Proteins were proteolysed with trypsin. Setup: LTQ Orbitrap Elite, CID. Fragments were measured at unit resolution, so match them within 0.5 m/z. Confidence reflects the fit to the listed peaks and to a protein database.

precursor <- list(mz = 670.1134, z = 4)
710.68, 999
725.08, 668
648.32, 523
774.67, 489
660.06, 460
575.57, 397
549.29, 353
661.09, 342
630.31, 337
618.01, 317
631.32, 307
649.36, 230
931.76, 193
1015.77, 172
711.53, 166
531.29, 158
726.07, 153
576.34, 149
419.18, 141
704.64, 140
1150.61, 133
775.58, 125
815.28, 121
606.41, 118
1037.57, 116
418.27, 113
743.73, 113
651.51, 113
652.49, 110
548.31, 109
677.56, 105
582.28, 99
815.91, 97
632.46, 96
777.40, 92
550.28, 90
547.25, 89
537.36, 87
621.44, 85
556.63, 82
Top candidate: AYNTVVPASGK[Acetyl]VLTGGVDANALHRPK (0.90)
PTMs: acetylation on K11; Intensity explained: 60%; Backbone bonds with an ion: 11 of 25; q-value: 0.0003; Observed mass: 2676.424 Da; Order not shown by the fragments: A1-Y2, P7-A8, S9-K11, L13-T14, G15-A19, N20-L22, H23-K26
Peak annotations: y7²⁺ at 418.27; b5-H2O at 531.29; y4 at 537.36; b5 at 549.29; b5+i at 550.28; y12²⁺ at 618.01; y18³⁺ at 621.44; b6-H2O at 630.31; b6 at 648.32; b6+i at 649.36; y20³⁺ at 677.56; y21³⁺ at 710.68; y14²⁺ at 725.08; y22³⁺ at 743.73; y15²⁺ at 774.67; y23³⁺ at 777.40; y24³⁺ at 815.28; y18²⁺ at 931.76; y20²⁺ at 1015.77